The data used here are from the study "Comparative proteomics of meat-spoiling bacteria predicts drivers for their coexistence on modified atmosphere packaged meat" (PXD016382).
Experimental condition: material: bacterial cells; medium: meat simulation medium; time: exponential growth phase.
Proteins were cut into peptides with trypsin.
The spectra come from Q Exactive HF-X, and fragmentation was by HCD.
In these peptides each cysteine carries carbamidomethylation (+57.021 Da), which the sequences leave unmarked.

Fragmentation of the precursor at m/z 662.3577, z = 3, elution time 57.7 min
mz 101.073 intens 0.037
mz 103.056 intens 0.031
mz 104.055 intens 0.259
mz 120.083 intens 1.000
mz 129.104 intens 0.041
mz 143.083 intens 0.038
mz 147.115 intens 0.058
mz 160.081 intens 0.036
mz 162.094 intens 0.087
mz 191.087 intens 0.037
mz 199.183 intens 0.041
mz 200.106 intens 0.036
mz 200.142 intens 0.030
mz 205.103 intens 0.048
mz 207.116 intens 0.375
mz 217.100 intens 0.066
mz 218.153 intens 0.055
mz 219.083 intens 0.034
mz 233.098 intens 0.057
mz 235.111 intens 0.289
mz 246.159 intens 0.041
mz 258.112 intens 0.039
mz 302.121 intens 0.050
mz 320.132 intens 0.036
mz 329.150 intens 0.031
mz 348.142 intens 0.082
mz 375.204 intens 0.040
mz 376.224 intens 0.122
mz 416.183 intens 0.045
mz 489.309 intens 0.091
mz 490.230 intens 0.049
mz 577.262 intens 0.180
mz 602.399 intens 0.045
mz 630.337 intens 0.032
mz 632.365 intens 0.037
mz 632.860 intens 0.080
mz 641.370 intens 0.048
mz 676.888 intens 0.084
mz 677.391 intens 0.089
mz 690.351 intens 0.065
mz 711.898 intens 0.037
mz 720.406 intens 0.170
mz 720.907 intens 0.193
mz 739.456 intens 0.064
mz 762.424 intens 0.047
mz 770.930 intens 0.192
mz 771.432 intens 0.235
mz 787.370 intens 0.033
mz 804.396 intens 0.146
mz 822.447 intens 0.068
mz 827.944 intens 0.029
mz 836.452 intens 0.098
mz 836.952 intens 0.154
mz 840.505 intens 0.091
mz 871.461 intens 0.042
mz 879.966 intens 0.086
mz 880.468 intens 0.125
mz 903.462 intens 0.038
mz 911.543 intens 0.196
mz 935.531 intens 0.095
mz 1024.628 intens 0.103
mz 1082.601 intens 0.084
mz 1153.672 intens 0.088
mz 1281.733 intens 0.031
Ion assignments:
* 120.08 = imm(F)
* 199.18 = a2+
* 246.16 = y2+
* 375.20 = y3+
* 490.23 = y4+
* 577.26 = y5+
* 690.35 = y6+
* 787.37 = y7-NH3+
* 804.40 = y7+
* 822.45 = b7+
* 903.46 = y8+
* 935.53 = b8+
* 1082.60 = b9+
ID: ILTEHLDIFVNLSDEAR
Confidence: high
Calculated mass: 1984.0266 Da | Precursor error: +12.4 ppm | Matched intensity: 29% | Bonds covered: 9 of 16 | Precursor neutral mass: 1984.051 Da | Residues the ladder does not order: I1-D7, A16-R17